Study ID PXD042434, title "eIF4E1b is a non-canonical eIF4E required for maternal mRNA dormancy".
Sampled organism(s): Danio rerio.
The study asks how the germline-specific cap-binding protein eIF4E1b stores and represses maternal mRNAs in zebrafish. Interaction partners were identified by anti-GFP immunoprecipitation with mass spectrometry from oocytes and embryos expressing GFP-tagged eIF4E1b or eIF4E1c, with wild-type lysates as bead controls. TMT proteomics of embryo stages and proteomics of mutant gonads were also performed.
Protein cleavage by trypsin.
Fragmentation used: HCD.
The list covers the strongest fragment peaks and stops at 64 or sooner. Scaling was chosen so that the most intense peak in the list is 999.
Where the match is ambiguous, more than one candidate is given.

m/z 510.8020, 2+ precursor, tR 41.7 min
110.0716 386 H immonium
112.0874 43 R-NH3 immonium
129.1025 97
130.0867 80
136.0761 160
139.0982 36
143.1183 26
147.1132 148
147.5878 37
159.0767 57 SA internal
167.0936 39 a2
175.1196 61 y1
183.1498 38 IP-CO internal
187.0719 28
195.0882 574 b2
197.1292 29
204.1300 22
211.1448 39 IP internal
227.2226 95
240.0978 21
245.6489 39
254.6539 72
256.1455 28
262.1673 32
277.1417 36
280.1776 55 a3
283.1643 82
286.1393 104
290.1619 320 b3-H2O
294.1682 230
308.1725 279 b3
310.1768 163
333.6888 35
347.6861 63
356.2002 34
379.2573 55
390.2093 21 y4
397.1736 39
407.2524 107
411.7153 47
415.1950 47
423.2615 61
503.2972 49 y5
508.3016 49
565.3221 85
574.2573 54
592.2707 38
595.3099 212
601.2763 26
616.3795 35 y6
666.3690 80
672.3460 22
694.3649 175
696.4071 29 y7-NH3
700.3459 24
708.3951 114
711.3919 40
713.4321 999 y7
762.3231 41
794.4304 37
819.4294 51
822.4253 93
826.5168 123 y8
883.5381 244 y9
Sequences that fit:
* HGIPIISAGR [0.99]
Elemental formula: C45H77N15O12; Calculated monoisotopic mass: 1019.5876 Da; Mass error: +1.8 ppm; Explained intensity: 51%; Bond coverage: 7 of 9; Organism: Danio rerio; Neutral mass: 1019.589 Da